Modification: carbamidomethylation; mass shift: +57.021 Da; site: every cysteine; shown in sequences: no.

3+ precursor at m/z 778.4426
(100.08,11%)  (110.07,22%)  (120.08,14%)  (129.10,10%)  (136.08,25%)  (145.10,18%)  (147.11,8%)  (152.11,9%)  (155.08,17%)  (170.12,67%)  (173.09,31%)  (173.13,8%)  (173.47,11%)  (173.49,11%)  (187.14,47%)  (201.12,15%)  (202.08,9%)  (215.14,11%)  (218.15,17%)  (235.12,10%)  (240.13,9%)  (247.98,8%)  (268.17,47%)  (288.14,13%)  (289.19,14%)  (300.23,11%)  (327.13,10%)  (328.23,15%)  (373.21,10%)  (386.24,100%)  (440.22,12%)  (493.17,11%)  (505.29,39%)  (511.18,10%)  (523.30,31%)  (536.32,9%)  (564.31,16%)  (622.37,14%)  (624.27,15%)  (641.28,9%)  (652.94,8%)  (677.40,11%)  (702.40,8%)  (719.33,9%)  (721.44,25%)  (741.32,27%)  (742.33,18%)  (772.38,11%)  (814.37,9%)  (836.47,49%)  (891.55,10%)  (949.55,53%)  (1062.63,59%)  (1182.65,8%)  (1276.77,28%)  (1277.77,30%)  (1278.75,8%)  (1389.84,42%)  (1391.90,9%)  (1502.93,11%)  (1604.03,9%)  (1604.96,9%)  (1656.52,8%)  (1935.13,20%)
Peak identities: 110.07 -> imm. H, 129.10 -> y1-H2O+, 145.10 -> y3++, 147.11 -> y1+, 155.08 -> b2-H2O+, 173.09 -> b2+, 187.14 -> int. TI-CO, 201.12 -> y2-NH3+, 202.08 -> int. SN, 215.14 -> int. TI, 218.15 -> y2+, 235.12 -> int. HP, 240.13 -> int. PAA, 268.17 -> b3-H2O+, 289.19 -> y3+, 300.23 -> int. LK[hydroxyisobutyryl]-CO, 328.23 -> int. LK[hydroxyisobutyryl], 373.21 -> b4+, 386.24 -> y4+, 523.30 -> y5+, 622.37 -> y6+, 641.28 -> b7-H2O+, 721.44 -> y7+, 836.47 -> y8+, 949.55 -> y9+, 1062.63 -> y10+, 1276.77 -> y11+, 1277.77 -> y11+ 13C, 1389.84 -> y12+, 1502.93 -> y13+
Possible peptides:
- ATISNDGATILK[hydroxyisobutyryl]LLDVVHPAAK	0.90
Modifications: hydroxyisobutyrylation on K12 | Formula: C104H177N27O33 | Calculated mass: 2332.3002 Da | Precursor mass error: +2.5 ppm | Share of listed intensity explained: 62% | Bond coverage: 15 of 21 | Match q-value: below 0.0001 | From protein: T-complex protein 1 subunit eta (Cct7, P80313) | Protein positions: 56-77 | Measured neutral mass: 2332.306 Da | Order not fixed by the main ion series: A1-T2, I3-S4, N5-T9

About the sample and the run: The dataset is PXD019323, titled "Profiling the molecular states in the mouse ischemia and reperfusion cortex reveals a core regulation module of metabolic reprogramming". Sample species: Mus musculus. The sample was digested using trypsin. Precursors were fragmented using HCD; instrument: Q Exactive Plus.